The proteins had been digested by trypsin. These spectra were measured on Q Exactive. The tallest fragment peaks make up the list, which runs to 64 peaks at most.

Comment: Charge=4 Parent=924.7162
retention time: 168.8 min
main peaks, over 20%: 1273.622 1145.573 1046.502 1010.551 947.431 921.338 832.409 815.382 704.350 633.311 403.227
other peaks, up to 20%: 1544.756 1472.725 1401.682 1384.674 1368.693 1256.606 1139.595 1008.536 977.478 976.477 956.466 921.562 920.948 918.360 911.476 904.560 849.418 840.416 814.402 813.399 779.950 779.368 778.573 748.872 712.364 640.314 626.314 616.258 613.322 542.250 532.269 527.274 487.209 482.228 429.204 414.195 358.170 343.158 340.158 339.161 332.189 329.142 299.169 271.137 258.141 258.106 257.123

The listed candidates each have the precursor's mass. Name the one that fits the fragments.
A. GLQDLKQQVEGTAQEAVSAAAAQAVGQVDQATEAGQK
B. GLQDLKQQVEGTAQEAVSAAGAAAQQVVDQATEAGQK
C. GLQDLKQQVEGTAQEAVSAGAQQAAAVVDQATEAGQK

B (GLQDLKQQVEGTAQEAVSAAGAAAQQVVDQATEAGQK).

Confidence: 99%
Explained peaks:
257.123,internal-QQ
258.106,internal-QE
258.141,y2-17
271.137,internal-AAQ
299.169,b3
329.142,internal-AQE
332.189,y3
343.158,internal-VDQ
358.170,internal-GTAQ
403.227,y4
414.195,b4
527.274,b5
532.269,y5
633.311,y6
704.350,y7
748.872,b14(2+)
813.399,b15(2+)
814.402,y8-18
815.382,y8-17
832.409,y8
840.416,b16-17(2+)
911.476,b8
947.431,y9
977.478,b19(2+)
1010.551,b9
1046.502,y10
1139.595,b10
1145.573,y11
1256.606,y12-17
1273.622,y12
1368.693,b13
1384.674,y13-17
1401.682,y13
1472.725,y14